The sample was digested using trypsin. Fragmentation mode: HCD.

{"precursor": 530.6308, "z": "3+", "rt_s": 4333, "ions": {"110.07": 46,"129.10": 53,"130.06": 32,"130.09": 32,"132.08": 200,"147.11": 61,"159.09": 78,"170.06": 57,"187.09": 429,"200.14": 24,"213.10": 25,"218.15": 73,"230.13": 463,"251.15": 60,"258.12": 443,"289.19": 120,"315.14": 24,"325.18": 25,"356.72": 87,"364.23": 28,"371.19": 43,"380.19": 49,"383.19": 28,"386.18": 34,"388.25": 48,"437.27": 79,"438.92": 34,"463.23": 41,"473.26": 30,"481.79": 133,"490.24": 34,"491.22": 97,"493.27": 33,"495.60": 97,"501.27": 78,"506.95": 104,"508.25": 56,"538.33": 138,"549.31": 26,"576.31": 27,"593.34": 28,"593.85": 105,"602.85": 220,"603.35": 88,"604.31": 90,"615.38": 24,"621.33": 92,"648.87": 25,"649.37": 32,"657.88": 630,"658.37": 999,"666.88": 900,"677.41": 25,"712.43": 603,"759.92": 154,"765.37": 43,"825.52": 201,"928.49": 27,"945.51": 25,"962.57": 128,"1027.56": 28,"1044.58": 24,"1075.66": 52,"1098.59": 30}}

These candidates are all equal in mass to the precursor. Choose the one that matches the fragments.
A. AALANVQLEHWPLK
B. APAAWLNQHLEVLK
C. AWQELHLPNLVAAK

Selected: C, AWQELHLPNLVAAK.

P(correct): 99%
Identified fragments:
147.11 y1
218.15 y2
289.19 y3
388.25 y4
615.38 y6
712.43 y7
356.72 y7++
825.52 y8
962.57 y9
481.79 y9++
1075.66 y10
538.33 y10++
602.85 y11++
666.88 y12++
759.92 y13++
506.95 y13+++
258.12 b2
386.18 b3
765.37 b6
383.19 b6++
129.10 y1-H2O
130.09 y1-NH3
200.14 y2-H2O
593.85 y11-H2O++
657.88 y12-H2O++
658.37 y12-NH3++
230.13 a2
251.15 int. LH
315.14 int. WQ
325.18 int. LPN
364.23 int. LHL
371.19 int. QEL
380.19 int. ELH
493.27 int. ELHL
508.25 int. QELH
110.07 imm. H
159.09 imm. W